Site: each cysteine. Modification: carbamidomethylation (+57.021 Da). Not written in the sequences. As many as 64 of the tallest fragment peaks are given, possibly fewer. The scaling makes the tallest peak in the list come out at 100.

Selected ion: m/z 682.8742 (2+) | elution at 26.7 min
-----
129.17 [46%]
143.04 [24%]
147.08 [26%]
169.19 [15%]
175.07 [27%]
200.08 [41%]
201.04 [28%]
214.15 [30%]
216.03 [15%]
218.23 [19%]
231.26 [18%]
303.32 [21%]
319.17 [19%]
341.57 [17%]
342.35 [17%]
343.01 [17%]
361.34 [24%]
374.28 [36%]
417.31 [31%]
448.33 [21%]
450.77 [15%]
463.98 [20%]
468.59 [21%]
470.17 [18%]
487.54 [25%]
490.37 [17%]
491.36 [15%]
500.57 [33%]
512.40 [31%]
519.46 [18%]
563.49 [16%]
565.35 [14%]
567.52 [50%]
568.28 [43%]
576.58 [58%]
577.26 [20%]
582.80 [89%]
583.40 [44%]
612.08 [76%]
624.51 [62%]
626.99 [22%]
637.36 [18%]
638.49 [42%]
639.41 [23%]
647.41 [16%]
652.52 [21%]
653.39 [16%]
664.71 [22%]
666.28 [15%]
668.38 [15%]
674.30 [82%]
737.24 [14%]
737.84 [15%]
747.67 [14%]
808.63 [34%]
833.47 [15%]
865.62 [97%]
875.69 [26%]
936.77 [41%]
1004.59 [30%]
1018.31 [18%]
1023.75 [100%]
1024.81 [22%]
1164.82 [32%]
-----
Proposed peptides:
#1 AAAQSAGALHLAQR [firm]
Mods: none | Molecular formula: C57H97N21O18 | Intensity explained: 43%
Peak labels:
-----
129.17 [46%] (n/a)
143.04 [24%] (b2)
147.08 [26%] (n/a)
169.19 [15%] (n/a)
175.07 [27%] (y1)
200.08 [41%] (n/a)
201.04 [28%] (n/a)
214.15 [30%] (b3)
216.03 [15%] (n/a)
218.23 [19%] (n/a)
231.26 [18%] (n/a)
303.32 [21%] (y2)
319.17 [19%] (n/a)
341.57 [17%] (n/a)
342.35 [17%] (b4)
343.01 [17%] (n/a)
361.34 [24%] (n/a)
374.28 [36%] (y3)
417.31 [31%] (n/a)
448.33 [21%] (n/a)
450.77 [15%] (n/a)
463.98 [20%] (n/a)
468.59 [21%] (n/a)
470.17 [18%] (n/a)
487.54 [25%] (y4)
490.37 [17%] (n/a)
491.36 [15%] (n/a)
500.57 [33%] (b6)
512.40 [31%] (y10²⁺)
519.46 [18%] (n/a)
563.49 [16%] (n/a)
565.35 [14%] (n/a)
567.52 [50%] (n/a)
568.28 [43%] (n/a)
576.58 [58%] (y11²⁺)
577.26 [20%] (n/a)
582.80 [89%] (n/a)
583.40 [44%] (n/a)
612.08 [76%] (y12²⁺)
624.51 [62%] (y5)
626.99 [22%] (n/a)
637.36 [18%] (n/a)
638.49 [42%] (n/a)
639.41 [23%] (n/a)
647.41 [16%] (y13²⁺)
652.52 [21%] (n/a)
653.39 [16%] (n/a)
664.71 [22%] (n/a)
666.28 [15%] (n/a)
668.38 [15%] (n/a)
674.30 [82%] (p-H2O²⁺)
737.24 [14%] (n/a)
737.84 [15%] (n/a)
747.67 [14%] (n/a)
808.63 [34%] (y7)
833.47 [15%] (n/a)
865.62 [97%] (y8)
875.69 [26%] (n/a)
936.77 [41%] (y9)
1004.59 [30%] (n/a)
1018.31 [18%] (n/a)
1023.75 [100%] (y10)
1024.81 [22%] (y10 M+1)
1164.82 [32%] (n/a)
-----

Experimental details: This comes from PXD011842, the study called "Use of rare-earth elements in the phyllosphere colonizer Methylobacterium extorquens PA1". Organism of origin: Methylorubrum extorquens PA1. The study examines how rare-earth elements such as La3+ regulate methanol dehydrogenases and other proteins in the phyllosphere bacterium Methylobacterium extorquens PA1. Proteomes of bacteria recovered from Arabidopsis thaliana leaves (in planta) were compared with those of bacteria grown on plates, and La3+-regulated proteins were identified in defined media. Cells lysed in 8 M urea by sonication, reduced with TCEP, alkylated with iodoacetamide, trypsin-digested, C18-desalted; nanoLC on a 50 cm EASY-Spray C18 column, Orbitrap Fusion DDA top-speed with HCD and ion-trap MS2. Sample conditions: strain: PA1; material: bacterial cells. The peptides come from proteins digested with trypsin. How were the spectra acquired? On Orbitrap Fusion, using HCD. The fragment scans are low resolution (about ±0.5 m/z).